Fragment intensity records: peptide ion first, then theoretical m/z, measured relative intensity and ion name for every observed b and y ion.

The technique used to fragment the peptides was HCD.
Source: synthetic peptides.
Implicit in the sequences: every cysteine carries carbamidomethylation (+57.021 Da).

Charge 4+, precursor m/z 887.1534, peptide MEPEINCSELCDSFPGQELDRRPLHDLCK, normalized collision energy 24
(147.113, 19) = y1
(261.090, 100) = b2
(307.143, 20) = y2
(398.889, 15) = y9³⁺
(420.228, 22) = y3
(487.186, 14) = b4
(597.830, 24) = y9²⁺
(600.270, 10) = b5
(611.984, 10) = y15³⁺
(781.704, 10) = y19³⁺
(882.450, 51) = y7
(917.473, 67) = y15²⁺
(944.767, 15) = y23³⁺
(982.781, 46) = y24³⁺
(1034.523, 27) = y17²⁺
(1092.037, 17) = y18²⁺
(1095.841, 97) = y27³⁺
(1172.052, 28) = y19²⁺

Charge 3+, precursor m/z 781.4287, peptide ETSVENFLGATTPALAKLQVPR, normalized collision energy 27
(231.098, 5) = b2
(272.172, 6) = y2
(318.130, 6) = b3
(370.742, 1) = y6²⁺
(371.240, 3) = y3
(406.261, 1) = y7²⁺
(417.198, 4) = b4
(462.803, 2) = y8²⁺
(499.299, 2) = y4
(546.241, 3) = b5
(546.848, 20) = y10²⁺
(597.372, 10) = y11²⁺
(612.383, 7) = y5
(647.896, 13) = y12²⁺
(660.284, 2) = b6
(683.414, 15) = y13²⁺
(711.925, 100) = y14²⁺
(740.478, 6) = y6
(768.467, 63) = y15²⁺
(807.352, 4) = b7
(811.515, 8) = y7
(842.001, 31) = y16²⁺
(899.023, 41) = y17²⁺
(920.436, 2) = b8
(924.599, 4) = y8
(963.544, 53) = y18²⁺
(995.636, 2) = y9
(1013.078, 7) = y19²⁺
(1056.594, 15) = y20²⁺
(1092.689, 31) = y10
(1107.118, 1) = y21²⁺
(1193.736, 6) = y11
(1294.784, 5) = y12
(1422.843, 6) = y14
(1535.927, 2) = y15

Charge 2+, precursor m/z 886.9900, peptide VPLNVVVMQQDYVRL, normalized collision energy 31
(132.102, 1) = y1
(197.128, 39) = b2
(288.203, 11) = y2
(310.213, 14) = b3
(387.271, 6) = y3
(424.255, 100) = b4
(461.243, 1) = y7²⁺
(523.324, 69) = b5
(550.335, 22) = y4
(622.392, 32) = b6
(625.832, 1) = y10²⁺
(665.362, 9) = y5
(721.461, 9) = b7
(793.420, 16) = y6
(821.443, 2) = b14²⁺
(837.456, 10) = y14²⁺
(852.501, 2) = b8
(921.479, 26) = y7
(980.560, 1) = b9
(1052.519, 51) = y8
(1151.588, 68) = y9
(1223.645, 1) = b11
(1250.656, 75) = y10
(1349.725, 17) = y11
(1463.767, 21) = y12
(1576.852, 12) = y13
(1673.904, 1) = y14

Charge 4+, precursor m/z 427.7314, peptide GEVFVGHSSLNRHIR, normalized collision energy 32
(175.119, 16) = y1
(187.071, 26) = b2
(286.140, 3) = b3
(288.203, 3) = y2
(373.876, 13) = y9³⁺
(392.883, 20) = y10³⁺
(425.262, 2) = y3
(425.906, 26) = y11³⁺
(448.265, 4) = y7²⁺
(474.929, 20) = y12³⁺
(491.781, 34) = y8²⁺
(507.256, 2) = b10²⁺
(560.310, 16) = y9²⁺
(588.821, 100) = y10²⁺
(638.355, 64) = y11²⁺
(711.889, 22) = y12²⁺

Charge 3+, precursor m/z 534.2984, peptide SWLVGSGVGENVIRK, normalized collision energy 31
(147.113, 5) = y1
(274.119, 100) = b2
(303.214, 6) = y2
(387.203, 21) = b3
(408.240, 6) = y7²⁺
(416.298, 5) = y3
(457.775, 4) = y8²⁺
(486.285, 12) = y9²⁺
(515.366, 3) = y4
(529.801, 19) = y10²⁺
(543.293, 1) = b5
(558.312, 89) = y11²⁺
(607.846, 87) = y12²⁺
(629.409, 10) = y5
(664.388, 95) = y13²⁺
(757.428, 1) = y14²⁺
(758.452, 5) = y6
(786.414, 1) = b8
(815.473, 39) = y7
(914.542, 5) = y8
(971.563, 7) = y9
(1058.595, 4) = y10
(1115.617, 21) = y11
(1214.685, 1) = y12

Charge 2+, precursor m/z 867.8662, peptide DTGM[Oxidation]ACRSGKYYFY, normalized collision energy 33
(182.081, 23) = y1
(217.082, 22) = b2
(274.103, 22) = b3
(329.150, 100) = y2
(421.139, 25) = b4
(492.176, 6) = b5
(540.732, 10) = b10²⁺
(622.263, 84) = b11²⁺
(655.276, 10) = y4
(657.800, 39) = y10²⁺
(703.795, 34) = b12²⁺
(777.329, 12) = b13²⁺
(808.308, 10) = b7
(810.353, 8) = y13²⁺
(895.340, 7) = b8
(952.361, 19) = b9
(1080.456, 28) = b10
(1243.519, 20) = b11
(1314.594, 13) = y10
(1406.583, 4) = b12

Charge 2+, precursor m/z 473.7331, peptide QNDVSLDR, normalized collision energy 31
(175.119, 23) = y1
(243.109, 4) = b2
(290.146, 12) = y2
(358.136, 3) = b3
(403.230, 18) = y3
(457.204, 1) = b4
(490.262, 100) = y4
(589.330, 18) = y5
(704.357, 25) = y6
(818.400, 9) = y7

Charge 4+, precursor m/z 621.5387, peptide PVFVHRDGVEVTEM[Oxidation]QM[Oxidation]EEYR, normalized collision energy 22
(175.119, 27) = y1
(197.128, 27) = b2
(338.182, 31) = y2
(344.197, 11) = b3
(436.184, 32) = y6²⁺
(467.225, 32) = y3
(489.253, 18) = b13³⁺
(509.702, 48) = y7²⁺
(538.264, 61) = b14³⁺
(568.796, 26) = b10²⁺
(580.951, 61) = b15³⁺
(596.267, 96) = y4
(618.330, 59) = b11²⁺
(629.962, 100) = b16³⁺
(668.854, 32) = b12²⁺
(672.977, 23) = b17³⁺
(715.991, 20) = b18³⁺
(733.375, 94) = b13²⁺
(743.303, 52) = y5
(763.009, 25) = y18³⁺
(806.893, 67) = b14²⁺
(870.922, 38) = b15²⁺
(871.361, 54) = y6

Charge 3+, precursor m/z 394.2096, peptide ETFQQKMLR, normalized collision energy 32
(175.119, 100) = y1
(288.203, 34) = y2
(402.231, 6) = y6²⁺
(419.243, 48) = y3
(475.766, 14) = y7²⁺
(547.338, 30) = y4
(675.397, 28) = y5
(803.456, 9) = y6

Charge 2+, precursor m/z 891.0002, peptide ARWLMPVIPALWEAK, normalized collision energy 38
(147.113, 33) = y1
(218.150, 49) = y2
(228.146, 7) = b2
(347.193, 14) = y3
(414.225, 5) = b3
(427.739, 7) = b7²⁺
(484.281, 7) = b8²⁺
(527.309, 6) = b4
(532.807, 6) = b9²⁺
(533.272, 21) = y4
(646.356, 8) = y5
(658.349, 33) = b5
(717.908, 7) = b12²⁺
(814.446, 22) = y7
(854.471, 55) = b7
(855.482, 19) = y14²⁺
(967.555, 100) = b8
(1135.645, 37) = b10
(1248.729, 41) = b11
(1434.808, 12) = b12
(1563.850, 17) = b13

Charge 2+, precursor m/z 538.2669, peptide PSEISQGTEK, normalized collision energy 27
(147.113, 24) = y1
(185.092, 39) = b2
(314.135, 32) = b3
(427.219, 25) = b4
(434.225, 8) = y4
(649.315, 76) = y6
(762.399, 61) = y7
(891.442, 79) = y8
(978.474, 100) = y9

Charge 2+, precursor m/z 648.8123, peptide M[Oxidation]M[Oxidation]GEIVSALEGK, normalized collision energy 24
(147.113, 5) = y1
(204.134, 38) = y2
(295.078, 56) = b2
(333.177, 26) = y3
(352.100, 8) = b3
(446.261, 18) = y4
(473.266, 1) = y9²⁺
(481.142, 37) = b4
(517.298, 14) = y5
(575.295, 5) = y11²⁺
(594.226, 27) = b5
(604.330, 81) = y6
(693.295, 22) = b6
(703.398, 81) = y7
(780.327, 4) = b7
(816.483, 46) = y8
(851.364, 7) = b8
(945.525, 17) = y9
(964.448, 9) = b9
(1002.547, 100) = y10
(1093.490, 11) = b10
(1149.582, 9) = y11

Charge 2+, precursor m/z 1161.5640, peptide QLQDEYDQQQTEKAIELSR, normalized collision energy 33
(175.119, 31) = y1
(242.150, 21) = b2
(262.151, 32) = y2
(370.208, 21) = b3
(375.235, 56) = y3
(485.235, 10) = b4
(504.278, 90) = y4
(614.278, 15) = b5
(617.362, 61) = y5
(688.399, 100) = y6
(715.884, 20) = y12²⁺
(773.397, 16) = y13²⁺
(777.341, 5) = b6
(816.494, 66) = y7
(854.929, 25) = y14²⁺
(892.368, 17) = b7
(919.450, 39) = y15²⁺
(945.536, 41) = y8
(976.963, 23) = y16²⁺
(1020.427, 4) = b8
(1040.993, 38) = y17²⁺
(1046.584, 59) = y9
(1097.535, 16) = y18²⁺
(1174.643, 53) = y10
(1276.544, 4) = b10
(1302.701, 38) = y11
(1430.760, 45) = y12
(1545.787, 29) = y13
(1708.850, 11) = y14

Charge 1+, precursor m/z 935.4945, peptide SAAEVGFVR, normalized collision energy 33
(175.119, 81) = y1
(230.114, 19) = b3
(274.187, 8) = y2
(359.156, 59) = b4
(421.256, 5) = y3
(458.225, 12) = b5
(478.277, 18) = y4
(515.246, 17) = b6
(577.346, 100) = y5
(662.314, 25) = b7